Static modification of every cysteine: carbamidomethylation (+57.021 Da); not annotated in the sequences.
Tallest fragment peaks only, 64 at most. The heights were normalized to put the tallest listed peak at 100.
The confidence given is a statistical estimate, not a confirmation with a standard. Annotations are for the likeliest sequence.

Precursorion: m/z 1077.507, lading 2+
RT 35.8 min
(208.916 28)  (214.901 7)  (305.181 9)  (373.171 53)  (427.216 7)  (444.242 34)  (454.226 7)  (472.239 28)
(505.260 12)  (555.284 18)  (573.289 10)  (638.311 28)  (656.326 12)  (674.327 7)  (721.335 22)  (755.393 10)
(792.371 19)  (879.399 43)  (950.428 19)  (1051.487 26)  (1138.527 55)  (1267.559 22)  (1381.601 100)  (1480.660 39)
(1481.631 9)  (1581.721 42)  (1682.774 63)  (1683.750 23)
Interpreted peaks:
ion	m/z
y3	305.181
y5	505.260
y7	721.335
y8	792.371
y9	879.399
y10	950.428
y11	1051.487
y12	1138.527
y13	1267.559
y14	1381.601
y15	1480.660
y16	1581.721
y17	1682.774
b4	373.171
b5	472.239
b6	573.289
b7	674.327
b5-H2O	454.226
b6-H2O	555.284
b7-H2O	656.326
b8-H2O	755.393
a5	444.242
Top candidate: SDLGVTTVNESTASASEAESAK
Assignment confidence: near certain
PTMs: none
Theoretical neutral mass: 2152.9972 Da
Matched intensity: 86%
Cleavages seen: 14 of 21
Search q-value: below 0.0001
Protein's organism: Amycolatopsis mediterranei

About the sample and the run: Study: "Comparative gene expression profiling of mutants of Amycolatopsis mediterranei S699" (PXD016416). Sample origin: Amycolatopsis mediterranei S699. Recorded for this sample: material: cells. Enzyme: trypsin. These spectra were measured on Q Exactive.